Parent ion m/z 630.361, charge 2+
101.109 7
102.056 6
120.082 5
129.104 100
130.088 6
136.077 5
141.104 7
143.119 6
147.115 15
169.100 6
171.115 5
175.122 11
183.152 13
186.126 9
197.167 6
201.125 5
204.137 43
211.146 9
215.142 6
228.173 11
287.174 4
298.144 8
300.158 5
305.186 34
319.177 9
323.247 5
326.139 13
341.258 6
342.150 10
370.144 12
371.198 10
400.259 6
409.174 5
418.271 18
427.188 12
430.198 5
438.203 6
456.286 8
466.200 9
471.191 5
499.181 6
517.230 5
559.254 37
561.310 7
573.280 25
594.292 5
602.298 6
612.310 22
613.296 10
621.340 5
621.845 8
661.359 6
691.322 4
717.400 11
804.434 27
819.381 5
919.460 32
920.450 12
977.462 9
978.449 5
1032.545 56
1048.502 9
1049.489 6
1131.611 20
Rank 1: KVIDSGVIEGSR
Conf.: very strong
Chemical formula: C53H94N16O19; Theoretical neutral mass: 1258.6881 Da; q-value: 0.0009; Neutral mass: 1258.707 Da; Order taken from the database: G6-V7, I8-E9, G10-S11
Peaks accounted for: 101.109 a(1), 102.056 imm E, 175.122 y(1), 211.146 b(2)-NH3, 228.173 b(2), 300.158 int(IEG), 319.177 y(3), 323.247 b(3)-H2O, 341.258 b(3), 456.286 b(4), 561.310 y(5), 621.845 prec-NH3^2, 717.400 y(7), 804.434 y(8), 919.460 y(9), 1032.545 y(10), 1131.611 y(11)

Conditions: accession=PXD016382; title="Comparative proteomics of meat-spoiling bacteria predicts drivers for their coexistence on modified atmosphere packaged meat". The sample: material: bacterial cells; medium: meat simulation medium; time: exponential growth phase. Cleaved with trypsin. Mass spectrometer Q Exactive HF-X, fragmentation HCD.